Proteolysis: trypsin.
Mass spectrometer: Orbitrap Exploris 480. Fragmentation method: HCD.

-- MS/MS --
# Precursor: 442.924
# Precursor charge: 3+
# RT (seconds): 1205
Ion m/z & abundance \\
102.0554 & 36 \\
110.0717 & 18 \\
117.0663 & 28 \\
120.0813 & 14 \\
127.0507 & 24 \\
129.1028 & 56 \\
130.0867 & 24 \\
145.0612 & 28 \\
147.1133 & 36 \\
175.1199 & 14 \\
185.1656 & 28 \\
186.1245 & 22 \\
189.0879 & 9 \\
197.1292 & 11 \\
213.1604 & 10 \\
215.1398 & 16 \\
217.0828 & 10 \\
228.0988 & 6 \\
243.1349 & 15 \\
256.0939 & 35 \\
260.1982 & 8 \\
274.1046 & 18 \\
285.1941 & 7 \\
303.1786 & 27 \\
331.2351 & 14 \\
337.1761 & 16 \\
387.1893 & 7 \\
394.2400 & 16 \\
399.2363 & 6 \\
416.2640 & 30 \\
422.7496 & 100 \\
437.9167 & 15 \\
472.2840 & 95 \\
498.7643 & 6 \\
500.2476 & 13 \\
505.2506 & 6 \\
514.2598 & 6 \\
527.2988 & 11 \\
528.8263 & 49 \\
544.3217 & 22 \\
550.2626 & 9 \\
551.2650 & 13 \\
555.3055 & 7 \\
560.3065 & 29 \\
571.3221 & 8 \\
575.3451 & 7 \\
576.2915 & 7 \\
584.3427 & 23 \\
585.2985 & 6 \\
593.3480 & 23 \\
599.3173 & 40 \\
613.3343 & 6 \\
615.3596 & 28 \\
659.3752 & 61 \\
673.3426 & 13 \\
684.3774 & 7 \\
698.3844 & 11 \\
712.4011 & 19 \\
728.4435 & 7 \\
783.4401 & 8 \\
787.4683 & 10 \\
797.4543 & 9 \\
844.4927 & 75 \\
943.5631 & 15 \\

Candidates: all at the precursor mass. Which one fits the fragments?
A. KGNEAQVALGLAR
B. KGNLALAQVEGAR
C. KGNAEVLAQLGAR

C, which is KGNAEVLAQLGAR. Matched fragment ions of the b and y series: 5 for A, 4 for B and 12 for C.

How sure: 0.99
Interpreted peaks:
ion	m/z
imm(E)	102.0554
y1	175.1199
b2	186.1245
y3	303.1786
y4-NH3	399.2363
y4	416.2640
b5	500.2476
y5-NH3	527.2988
y5	544.3217
y11 2+	571.3221
b6	599.3173
y6	615.3596
b7	712.4011
y7	728.4435
b8	783.4401
Another precursor seems to contribute: GSELVGKVNDALK, charge 3, m/z 443.92; its peaks: b2 145.0612, y1 147.1133, y2 260.1982, b3 274.1046, y3 331.2351, b4 387.1893, y5 560.3065, y6 659.3752, y7 787.4683, y8 844.4927, y9 943.5631